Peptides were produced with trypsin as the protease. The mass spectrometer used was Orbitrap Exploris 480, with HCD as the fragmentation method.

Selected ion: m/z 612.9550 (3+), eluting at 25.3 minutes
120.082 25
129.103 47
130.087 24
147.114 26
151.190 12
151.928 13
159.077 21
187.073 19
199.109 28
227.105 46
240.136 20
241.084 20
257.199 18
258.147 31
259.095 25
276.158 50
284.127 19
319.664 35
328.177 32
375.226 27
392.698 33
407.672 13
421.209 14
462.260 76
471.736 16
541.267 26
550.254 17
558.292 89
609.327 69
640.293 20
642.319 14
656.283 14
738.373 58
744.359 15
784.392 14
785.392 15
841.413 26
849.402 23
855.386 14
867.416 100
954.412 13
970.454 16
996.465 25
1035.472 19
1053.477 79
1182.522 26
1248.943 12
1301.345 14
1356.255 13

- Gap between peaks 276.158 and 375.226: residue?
  The interval measures 99.068 and matches valine (V), residue mass 99.068.

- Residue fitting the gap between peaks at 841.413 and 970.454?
  A gap of 129.041 fits glutamate (E), residue mass 129.043.

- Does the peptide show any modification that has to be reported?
  No modifications to list.

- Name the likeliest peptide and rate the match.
  KKDGEPEGEEEFSVEK (almost certain, 99%)

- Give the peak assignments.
  867.416: y7, 558.292: b5, 1053.477: y9, 462.260: y4, 609.327: y5, 738.373: y6, 276.158: y2, 129.103: b2^2, 227.105: int. EP, 319.664: b6-NH3^2, 392.698: b7^2, 328.177: b6^2, 258.147: y2-H2O, 199.109: int. EP-CO, 375.226: y3, 841.413: b8, 147.114: y1, 541.267: b5-NH3, 1182.522: y10, 259.095: int. EE, 120.082: immonium F, 996.465: y8, 130.087: y1-NH3, 849.402: y7-H2O, 159.077: int. GE-CO, 241.084: int. EE-H2O, 640.293: y11^2, 187.073: int. GE, 284.127: int. GEP, 1035.472: y9-H2O, 257.199: b2, 550.254: b10^2, 970.454: b9, 784.392: b7, 421.209: b8^2

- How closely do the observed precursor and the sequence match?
  The calculated value is m/z 612.9548, and the resulting error is +0.4 ppm.

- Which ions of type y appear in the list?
  y1, y2, y3, y4, y5, y6, y7, y8, y9, y10 and y11.

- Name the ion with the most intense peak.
  m/z 867.416 is labelled y7, which refers to the last 7 residues (EEFSVEK), charge 1+.

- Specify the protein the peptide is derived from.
  Heterochromatin protein 1 (LOC113503218, A0A7E5WJE2), residues 11 to 26.